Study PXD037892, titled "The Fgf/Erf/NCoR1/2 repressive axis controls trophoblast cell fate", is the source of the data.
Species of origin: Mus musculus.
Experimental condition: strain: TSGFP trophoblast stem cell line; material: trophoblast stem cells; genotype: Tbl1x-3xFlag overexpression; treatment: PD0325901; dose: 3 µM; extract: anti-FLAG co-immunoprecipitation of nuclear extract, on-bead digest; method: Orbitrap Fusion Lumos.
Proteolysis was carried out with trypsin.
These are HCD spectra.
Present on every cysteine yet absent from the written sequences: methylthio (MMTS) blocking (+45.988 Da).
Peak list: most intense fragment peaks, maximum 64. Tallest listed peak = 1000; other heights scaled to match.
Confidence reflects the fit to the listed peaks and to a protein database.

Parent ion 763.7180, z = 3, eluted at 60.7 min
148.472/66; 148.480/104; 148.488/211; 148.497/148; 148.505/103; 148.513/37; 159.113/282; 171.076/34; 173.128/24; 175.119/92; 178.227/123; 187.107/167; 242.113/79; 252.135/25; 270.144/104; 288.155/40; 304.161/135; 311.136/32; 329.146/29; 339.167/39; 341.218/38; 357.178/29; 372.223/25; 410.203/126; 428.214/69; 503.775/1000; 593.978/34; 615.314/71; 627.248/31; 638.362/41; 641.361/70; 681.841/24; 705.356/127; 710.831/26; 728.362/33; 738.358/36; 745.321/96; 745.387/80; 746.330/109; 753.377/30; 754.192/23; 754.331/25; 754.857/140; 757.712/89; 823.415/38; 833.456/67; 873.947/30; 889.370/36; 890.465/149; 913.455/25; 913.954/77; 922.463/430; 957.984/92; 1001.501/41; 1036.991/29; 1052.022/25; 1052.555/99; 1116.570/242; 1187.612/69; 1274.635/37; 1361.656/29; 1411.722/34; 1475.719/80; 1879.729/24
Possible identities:
1) SVTSAPTAVNSSAPADKPLSNM[Oxidation]K | 95%
Modifications: oxidation on M22 | Calculated mass: 2288.1318 Da | Matched intensity: 42% | Backbone bonds with an ion: 13 of 22 | Measured neutral mass: 2288.132 Da | Specificity: one end was not made by the enzyme | Order not shown by the fragments: S1-V2, A8-V9, P14-D16, P18-K23
Peak identities: {"a2": 159.113, "b2": 187.107, "b3-H2O": 270.144, "b3": 288.155, "b4-H2O": 357.178, "b5-H2O": 428.214, "y6-CH4SO": 641.361, "y6": 705.356, "y14^2+": 738.358, "precursor-H2O^3+": 757.712, "y16^2+": 823.415, "y7": 833.456, "y17^2+": 873.947, "y18-CH4SO^2+": 890.465, "y18-H2O^2+": 913.455, "y18-NH3^2+": 913.954, "y18^2+": 922.463, "y19^2+": 957.984, "y20^2+": 1001.501, "y21^2+": 1052.022, "y10": 1116.570, "y11": 1187.612, "y12": 1274.635, "y13": 1361.656, "y14-CH4SO": 1411.722, "y14": 1475.719}